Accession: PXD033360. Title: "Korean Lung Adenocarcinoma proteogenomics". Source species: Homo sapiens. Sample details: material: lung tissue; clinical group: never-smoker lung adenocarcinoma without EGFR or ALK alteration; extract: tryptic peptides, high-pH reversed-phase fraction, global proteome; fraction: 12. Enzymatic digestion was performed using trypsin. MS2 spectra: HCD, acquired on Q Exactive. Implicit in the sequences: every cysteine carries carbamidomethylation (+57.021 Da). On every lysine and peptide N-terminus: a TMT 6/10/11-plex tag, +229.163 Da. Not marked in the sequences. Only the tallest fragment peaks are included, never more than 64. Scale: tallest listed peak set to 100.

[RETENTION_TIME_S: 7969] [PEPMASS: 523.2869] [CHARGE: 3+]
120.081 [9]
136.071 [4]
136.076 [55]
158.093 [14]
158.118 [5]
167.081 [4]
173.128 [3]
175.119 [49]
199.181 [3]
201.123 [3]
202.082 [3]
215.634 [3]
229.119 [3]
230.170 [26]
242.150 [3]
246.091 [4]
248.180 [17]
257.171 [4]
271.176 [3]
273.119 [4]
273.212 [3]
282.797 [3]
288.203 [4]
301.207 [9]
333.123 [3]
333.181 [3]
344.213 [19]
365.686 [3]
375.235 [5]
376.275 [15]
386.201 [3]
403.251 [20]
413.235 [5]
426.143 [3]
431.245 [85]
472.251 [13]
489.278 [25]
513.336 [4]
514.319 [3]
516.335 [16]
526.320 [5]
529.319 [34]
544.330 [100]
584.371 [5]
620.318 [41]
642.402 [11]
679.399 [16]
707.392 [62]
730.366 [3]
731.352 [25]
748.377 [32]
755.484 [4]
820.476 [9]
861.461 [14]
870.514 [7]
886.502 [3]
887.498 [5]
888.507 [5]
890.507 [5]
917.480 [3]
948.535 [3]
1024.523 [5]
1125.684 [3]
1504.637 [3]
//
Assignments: 175.119 y1 +R | 288.203 y2 +L | 375.235 y3 +S | 489.278 y4 +N | 620.318 y5 +M | 748.377 y6 +Q | 861.461 y7 +L | 1024.523 y8 +Y | 344.213 b1 +N | 431.245 b2 +S | 544.330 b3 +L | 707.392 b4 +Y | 820.476 b5 +L | 948.535 b6 +Q | 158.093 y1-NH3 | 271.176 y2-NH3 | 472.251 y4-NH3 | 730.366 y6-H2O | 731.352 y6-NH3 | 365.686 y6-H2O 2+ | 413.235 b2-H2O | 526.320 b3-H2O | 403.251 a2 | 516.335 a3 | 679.399 a4 | 173.128 int. SL-CO | 201.123 int. SL | 202.082 int. NS | 242.150 int. LQ | 246.091 int. MN | 333.123 int. MNS | 136.076 Y immonium | 230.170 whole tag
What it could be: {"NSLYLQMNSLR": 0.99}
Intensity explained: 78% | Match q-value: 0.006